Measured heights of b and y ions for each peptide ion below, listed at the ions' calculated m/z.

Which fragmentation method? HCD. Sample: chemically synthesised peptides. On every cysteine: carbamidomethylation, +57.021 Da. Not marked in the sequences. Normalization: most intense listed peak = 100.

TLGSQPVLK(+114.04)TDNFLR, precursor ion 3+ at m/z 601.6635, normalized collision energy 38
175.12 25 y(1)+
215.14 34 b(2)+
272.16 7 b(3)+
288.20 8 y(2)+
359.19 3 b(4)+
435.27 9 y(3)+
487.25 7 b(5)+
504.27 8 y(7)++
549.31 59 y(4)+
560.81 12 y(8)++
584.30 1 b(6)+
610.34 1 y(9)++
658.87 34 y(10)++
664.34 30 y(5)+
765.39 100 y(6)+
1007.53 63 y(7)+
1120.61 68 y(8)+
1219.68 18 y(9)+
1316.73 60 y(10)+

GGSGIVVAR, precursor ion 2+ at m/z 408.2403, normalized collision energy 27
115.05 3 b(2)+
175.12 6 y(1)+
202.08 5 b(3)+
246.16 8 y(2)+
259.10 8 b(4)+
279.19 2 y(5)++
345.22 28 y(3)+
372.19 4 b(5)+
444.29 100 y(4)+
471.26 1 b(6)+
557.38 16 y(5)+
614.40 22 y(6)+
701.43 5 y(7)+

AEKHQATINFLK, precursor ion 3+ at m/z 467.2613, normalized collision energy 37
147.11 100 y(1)+
201.09 29 b(2)+
233.62 7 b(4)++
260.20 57 y(2)+
261.16 9 y(4)++
297.65 14 b(5)++
329.18 33 b(3)+
333.17 7 b(6)++
368.22 1 y(6)++
383.70 10 b(7)++
407.27 32 y(3)+
440.24 9 b(8)++
466.24 18 b(4)+
497.26 22 b(9)++
521.31 49 y(4)+
536.30 20 y(9)++
570.79 2 b(10)++
594.30 17 b(5)+
600.35 3 y(10)++
634.39 21 y(5)+
664.87 1 y(11)++
665.34 23 b(6)+
735.44 18 y(6)+
766.38 10 b(7)+
806.48 16 y(7)+
879.47 5 b(8)+
934.54 10 y(8)+
993.51 8 b(9)+
1071.59 3 y(9)+

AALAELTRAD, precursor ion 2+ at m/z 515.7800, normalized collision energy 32
134.04 4 y(1)+
143.08 23 b(2)+
205.08 4 y(2)+
256.17 50 b(3)+
327.20 10 b(4)+
361.18 9 y(3)+
388.20 1 y(7)++
444.74 3 y(8)++
456.25 5 b(5)+
462.23 33 y(4)+
575.31 49 y(5)+
704.36 82 y(6)+
775.39 100 y(7)+
826.48 3 b(8)+
888.48 21 y(8)+
959.52 2 y(9)+

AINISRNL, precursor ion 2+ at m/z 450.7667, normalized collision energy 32
132.10 11 y(1)+
185.13 15 b(2)+
246.14 1 y(2)+
299.17 11 b(3)+
385.22 2 b(7)++
402.25 3 y(3)+
489.28 43 y(4)+
602.36 24 y(5)+
655.39 1 b(6)+
716.40 100 y(6)+
769.43 1 b(7)+
829.49 1 y(7)+

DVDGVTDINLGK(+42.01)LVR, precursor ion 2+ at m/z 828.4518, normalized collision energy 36
175.12 23 y(1)+
215.10 35 b(2)+
274.19 8 y(2)+
330.13 12 b(3)+
387.15 39 b(4)+
387.27 12 y(3)+
486.22 5 b(5)+
557.38 5 y(4)+
587.27 2 b(6)+
614.40 34 y(5)+
702.29 1 b(7)+
727.48 19 y(6)+
841.53 54 y(7)+
954.61 51 y(8)+
1069.64 37 y(9)+
1170.68 100 y(10)+
1269.75 7 y(11)+
1326.77 10 y(12)+
1441.80 8 y(13)+

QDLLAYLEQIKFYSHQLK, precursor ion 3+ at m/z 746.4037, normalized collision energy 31
147.11 7 y(1)+
244.09 55 b(2)+
260.20 13 y(2)+
357.18 47 b(3)+
388.26 13 y(3)+
461.74 1 y(7)++
470.26 6 b(4)+
525.31 8 y(4)+
525.79 7 y(8)++
541.30 1 b(5)+
582.33 4 y(9)++
612.35 19 y(5)+
646.36 9 y(10)++
710.88 18 y(11)++
767.42 38 y(12)++
775.41 20 y(6)+
848.96 75 y(13)++
884.48 100 y(14)++
922.48 42 y(7)+
925.48 4 b(15)++
941.02 41 y(15)++
946.49 3 b(8)+
997.56 18 y(16)++
1050.57 29 y(8)+
1055.07 7 y(17)++
1163.66 12 y(9)+
1291.72 7 y(10)+
1420.76 5 y(11)+

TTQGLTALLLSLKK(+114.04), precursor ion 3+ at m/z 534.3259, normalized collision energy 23
203.10 36 b(2)+
261.16 8 y(1)+
295.19 2 y(4)++
331.16 3 b(3)+
351.73 23 y(5)++
388.18 3 b(4)+
389.25 13 y(2)+
408.27 15 y(6)++
464.81 5 y(7)++
500.33 3 y(8)++
501.27 4 b(5)+
502.33 23 y(3)+
550.86 7 y(9)++
589.37 100 y(4)+
602.31 3 b(6)+
607.40 5 y(10)++
635.91 29 y(11)++
673.35 17 b(7)+
699.94 81 y(12)++
702.45 80 y(5)+
786.44 38 b(8)+
815.53 22 y(6)+
899.52 28 b(9)+
928.62 4 y(7)+
1100.70 2 y(9)+

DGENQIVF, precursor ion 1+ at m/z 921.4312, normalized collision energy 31
173.06 6 b(2)+
265.15 5 y(2)+
302.10 32 b(3)+
416.14 54 b(4)+
544.20 100 b(5)+
657.28 31 b(6)+

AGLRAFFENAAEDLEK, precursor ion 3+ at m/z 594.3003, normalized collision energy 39
129.07 6 b(2)+
147.11 39 y(1)+
242.15 3 b(3)+
276.16 40 y(2)+
308.68 4 b(6)++
382.22 3 b(7)++
389.24 45 y(3)+
398.25 34 b(4)+
446.74 4 b(8)++
469.29 22 b(5)+
503.76 4 b(9)++
504.27 50 y(4)+
539.28 6 b(10)++
616.36 100 b(6)+
633.31 52 y(5)+
704.35 73 y(6)+
763.42 80 b(7)+
775.38 29 y(7)+
889.43 16 y(8)+
892.47 66 b(8)+
1006.51 23 b(9)+
1018.47 3 y(9)+
1077.55 2 b(10)+

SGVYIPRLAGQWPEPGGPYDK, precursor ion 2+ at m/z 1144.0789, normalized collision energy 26
147.11 4 y(1)+
244.13 7 b(3)+
262.14 4 y(2)+
407.19 17 b(4)+
520.28 9 b(5)+
522.26 13 y(4)+
579.28 12 y(5)+
636.30 4 y(6)+
733.35 100 y(7)+
773.43 3 b(7)+
862.39 2 y(8)+
884.44 22 y(16)++
886.51 4 b(8)+
940.99 6 y(17)++
957.55 11 b(9)+
959.45 42 y(9)+
1014.57 2 b(10)+
1022.52 10 y(18)++
1071.03 7 b(20)++
1072.05 9 y(19)++
1142.63 21 b(11)+
1328.71 42 b(12)+
1330.61 9 y(12)+
1425.76 3 b(13)+
1554.81 54 b(14)+
1708.88 4 b(16)+
1765.90 5 b(17)+
1767.88 14 y(16)+